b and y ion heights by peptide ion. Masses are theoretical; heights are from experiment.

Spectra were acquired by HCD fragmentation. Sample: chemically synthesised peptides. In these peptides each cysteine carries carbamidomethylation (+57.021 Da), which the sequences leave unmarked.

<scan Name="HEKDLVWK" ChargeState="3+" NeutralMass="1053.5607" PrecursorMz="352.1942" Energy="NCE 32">
<mass_to_charge>147.1128 255.6190 267.1088 312.1610 333.1921 395.2037 432.2605 510.2307 545.3446 623.3148 660.3715 722.3832</mass_to_charge>
<relInt>52 52 87 5 100 12 28 48 9 18 4 6</relInt>
<label>"y1" "b4 2+" "b2" "b5 2+" "y2" "b3" "y3" "b4" "y4" "b5" "y5" "b6"</label>
</scan>

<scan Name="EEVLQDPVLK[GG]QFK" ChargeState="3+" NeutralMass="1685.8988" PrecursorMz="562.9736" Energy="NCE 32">
<mass_to_charge>147.1128 259.0925 294.1812 332.6925 358.1609 389.2345 422.2398 438.7687 471.2449 487.2951 544.8086 599.3035 608.8379 664.3777 665.3799 714.3304 714.9141 777.4617 811.3832 876.5302 910.4517 973.5829 1088.6099 1216.6685</mass_to_charge>
<relInt>11 27 13 1 15 10 18 2 6 71 9 4 8 61 26 13 2 100 2 20 2 81 45 6</relInt>
<label>"y1" "b2" "y2" "y4 2+" "b3" "y5 2+" "y3" "y6 2+" "b4" "y7 2+" "y8 2+" "b5" "y9 2+" "y4" "y10 2+" "b6" "y11 2+" "y5" "b7" "y6" "b8" "y7" "y8" "y9"</label>
</scan>

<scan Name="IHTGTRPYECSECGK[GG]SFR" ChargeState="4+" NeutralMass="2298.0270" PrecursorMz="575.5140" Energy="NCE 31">
<mass_to_charge>175.1190 251.1503 322.1874 326.1823 333.6877 352.1979 354.6930 409.2194 434.7083 463.7458 499.2296 528.2671 542.7457 608.2824 622.7610 630.9456 649.9527 651.3573 651.7984 666.3682 683.6353 708.3787 716.3197 729.3216 768.8139 796.3350 817.3403 824.8458 868.4094 945.9147 974.4254 997.4520 1084.4840</mass_to_charge>
<relInt>16 100 17 14 4 10 11 84 30 6 2 12 50 17 4 5 10 22 17 3 53 67 24 22 3 5 5 14 53 4 7 10 6</relInt>
<label>"y1" "b2" "y2" "y4 2+" "b6 2+" "b3" "y5 2+" "y3" "y6 2+" "b8 2+" "y7 2+" "b9 2+" "y8 2+" "b10 2+" "y9 2+" "y14 3+" "y15 3+" "y4" "b11 2+" "b6" "y16 3+" "y5" "b12 2+" "y17 3+" "y11 2+" "b13 2+" "y12 2+" "b14 2+" "y6" "y14 2+" "y15 2+" "y7" "y8"</label>
</scan>